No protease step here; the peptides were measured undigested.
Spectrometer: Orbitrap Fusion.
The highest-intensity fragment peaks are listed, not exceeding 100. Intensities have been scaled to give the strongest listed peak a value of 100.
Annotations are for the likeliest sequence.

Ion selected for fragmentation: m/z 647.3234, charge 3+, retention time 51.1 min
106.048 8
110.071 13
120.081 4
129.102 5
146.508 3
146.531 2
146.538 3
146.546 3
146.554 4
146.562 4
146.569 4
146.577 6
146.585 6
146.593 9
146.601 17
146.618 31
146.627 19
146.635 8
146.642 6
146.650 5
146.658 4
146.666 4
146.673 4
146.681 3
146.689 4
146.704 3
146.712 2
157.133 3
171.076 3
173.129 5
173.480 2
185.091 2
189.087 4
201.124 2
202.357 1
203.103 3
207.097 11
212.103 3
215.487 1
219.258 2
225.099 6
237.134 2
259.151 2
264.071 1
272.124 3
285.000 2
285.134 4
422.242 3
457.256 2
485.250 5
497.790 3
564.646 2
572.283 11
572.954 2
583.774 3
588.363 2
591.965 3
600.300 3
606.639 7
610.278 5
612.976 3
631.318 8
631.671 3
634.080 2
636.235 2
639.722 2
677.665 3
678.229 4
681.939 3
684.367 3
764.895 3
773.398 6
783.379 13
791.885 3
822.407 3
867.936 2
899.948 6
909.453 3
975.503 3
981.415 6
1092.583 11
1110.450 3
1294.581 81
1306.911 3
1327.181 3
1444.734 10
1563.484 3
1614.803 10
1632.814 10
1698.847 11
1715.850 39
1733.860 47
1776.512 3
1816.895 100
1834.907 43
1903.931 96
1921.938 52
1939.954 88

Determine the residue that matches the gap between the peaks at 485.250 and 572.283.
The interval measures 87.033 and matches serine (S), residue mass 87.032.

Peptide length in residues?
18 amino acid residues.

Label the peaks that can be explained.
[(106.048, "y1"), (110.071, "imm. H"), (120.081, "imm. F"), (173.129, "a2"), (189.087, "y2-H2O"), (201.124, "b2"), (207.097, "y2"), (422.242, "int(PNPI)"), (457.256, "a4"), (485.250, "b4"), (572.283, "b5"), (773.398, "b14++"), (783.379, "b7"), (909.453, "b17-NH3++"), (975.503, "b9-H2O"), (1092.583, "b10"), (1444.734, "b13"), (1614.803, "b15-H2O"), (1632.814, "b15"), (1715.850, "b16-H2O"), (1733.860, "b16"), (1816.895, "b17-H2O"), (1834.907, "b17"), (1939.954, "prec")]

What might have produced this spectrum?
SLFHSPNPIVHSQTSTTS
Estimated confidence: very high, 99%

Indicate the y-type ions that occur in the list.
y1 and y2.

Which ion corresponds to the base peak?
That's b17-H2O at m/z 1816.895, in other words the first 17 residues (SLFHSPNPIVHSQTSTT), charge 1+ after loss of water.

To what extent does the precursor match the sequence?
Error +2.5 ppm vs. calculated m/z 647.3218.